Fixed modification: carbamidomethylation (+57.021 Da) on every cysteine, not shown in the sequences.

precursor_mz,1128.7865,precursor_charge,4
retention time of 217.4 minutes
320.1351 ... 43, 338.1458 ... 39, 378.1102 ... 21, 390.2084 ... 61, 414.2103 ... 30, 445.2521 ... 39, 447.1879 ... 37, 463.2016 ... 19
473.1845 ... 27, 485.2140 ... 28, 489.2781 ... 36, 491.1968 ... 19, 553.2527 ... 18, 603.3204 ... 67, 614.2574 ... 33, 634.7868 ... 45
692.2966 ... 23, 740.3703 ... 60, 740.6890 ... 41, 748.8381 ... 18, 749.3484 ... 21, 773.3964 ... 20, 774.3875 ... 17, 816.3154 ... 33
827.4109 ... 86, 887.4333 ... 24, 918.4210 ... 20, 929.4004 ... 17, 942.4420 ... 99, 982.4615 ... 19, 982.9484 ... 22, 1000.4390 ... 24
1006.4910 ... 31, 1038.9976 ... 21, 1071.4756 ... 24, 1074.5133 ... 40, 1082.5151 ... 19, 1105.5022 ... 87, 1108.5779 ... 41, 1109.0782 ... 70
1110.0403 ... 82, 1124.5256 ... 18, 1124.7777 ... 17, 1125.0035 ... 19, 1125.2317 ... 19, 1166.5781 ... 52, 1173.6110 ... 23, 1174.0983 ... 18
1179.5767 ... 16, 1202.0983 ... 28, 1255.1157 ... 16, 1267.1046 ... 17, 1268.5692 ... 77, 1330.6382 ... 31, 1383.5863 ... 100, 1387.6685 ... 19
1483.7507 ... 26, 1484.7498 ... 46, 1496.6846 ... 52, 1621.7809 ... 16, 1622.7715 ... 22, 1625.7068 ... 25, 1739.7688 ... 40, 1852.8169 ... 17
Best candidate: HEAFESDLAAHQDRVEQIAAIAQELNELDYYDSHNVNTR
Posterior probability: 99%
Molecular formula: C193H291N57O69; Calculated monoisotopic mass: 4511.1014 Da; Intensity explained: 71%
Ions assigned:
b3-H2O: 320.1351
b3: 338.1458
y3: 390.2084
y7 2+: 414.2103
y8-NH3 2+: 463.2016
b4: 485.2140
y4: 489.2781
y9 2+: 553.2527
y5: 603.3204
b5: 614.2574
y10 2+: 634.7868
y11 2+: 692.2966
y6: 740.3703
y12 2+: 748.8381
b7: 816.3154
y7: 827.4109
b24 3+: 887.4333
b16 2+: 918.4210
b8: 929.4004
y8: 942.4420
b17 2+: 982.4615
y16-NH3 2+: 982.9484
b9: 1000.4390
b18 2+: 1038.9976
b10: 1071.4756
b19 2+: 1074.5133
y9: 1105.5022
b20 2+: 1110.0403
prec-NH3 4+: 1124.5256
prec-NH3 4+ isotope: 1124.7777
b21 2+: 1166.5781
b22 2+: 1202.0983
y10: 1268.5692
b24 2+: 1330.6382
y11: 1383.5863
y12: 1496.6846
b29 2+: 1622.7715
y13: 1625.7068
y14: 1739.7688
y15: 1852.8169

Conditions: The sample was taken from Homo sapiens. Sample details: material: cell line; strain: OVKATE. The proteins underwent trypsin digestion. Which fragmentation method? HCD.